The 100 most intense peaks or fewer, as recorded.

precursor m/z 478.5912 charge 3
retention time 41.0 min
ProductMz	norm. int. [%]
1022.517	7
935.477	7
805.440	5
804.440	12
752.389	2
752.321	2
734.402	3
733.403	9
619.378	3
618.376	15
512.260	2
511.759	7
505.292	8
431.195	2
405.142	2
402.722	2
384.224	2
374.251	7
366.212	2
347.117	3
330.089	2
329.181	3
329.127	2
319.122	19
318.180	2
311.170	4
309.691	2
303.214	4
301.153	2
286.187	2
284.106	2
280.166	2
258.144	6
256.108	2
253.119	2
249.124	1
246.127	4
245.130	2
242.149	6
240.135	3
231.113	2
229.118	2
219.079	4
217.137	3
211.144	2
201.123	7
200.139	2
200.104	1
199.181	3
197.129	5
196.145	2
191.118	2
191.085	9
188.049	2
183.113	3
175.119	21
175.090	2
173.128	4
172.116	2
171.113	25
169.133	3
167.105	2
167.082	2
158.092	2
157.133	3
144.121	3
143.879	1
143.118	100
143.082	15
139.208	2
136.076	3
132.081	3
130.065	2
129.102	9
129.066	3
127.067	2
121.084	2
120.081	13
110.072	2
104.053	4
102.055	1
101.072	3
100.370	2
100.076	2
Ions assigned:
101.07	internal AG-CO
104.05	imm M
129.07	internal AG
143.12	a2
144.12	a2 isotope
158.09	y1-NH3
171.11	b2
172.12	b2 isotope
173.13	internal LS-CO
175.12	y1
183.11	internal LS-H2O
191.09	internal SM-CO
200.14	internal AK
201.12	internal LS
217.14	internal LM-CO
219.08	internal SM
229.12	internal DL
240.14	internal GLS-H2O
242.15	b3
245.13	internal LM
258.14	internal GLS
286.19	y2-NH3
303.21	y2
309.69	y5^2
329.18	internal AGLS
374.25	y3
402.72	y7^2
405.14	internal SMAD
431.20	internal MADL
505.29	y4
511.76	y9^2
512.26	y9^2 isotope
618.38	y5
619.38	y5 isotope
733.40	y6
734.40	y6 isotope
804.44	y7
805.44	y7 isotope
935.48	y8
1022.52	y9
Candidate peptides:
1) AVAGLSMADLMAKR (confident, 99%)
Mods: none
Formula: C60H108N18O18S2
Calculated mass: 1432.7530 Da
Intensity explained: 69%

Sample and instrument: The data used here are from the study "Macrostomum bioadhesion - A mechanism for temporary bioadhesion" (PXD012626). Sampled organism(s): Macrostomum lignano. Sample conditions: strain: DV1. Digested with trypsin. Instrument: Q Exactive (fragmentation by HCD).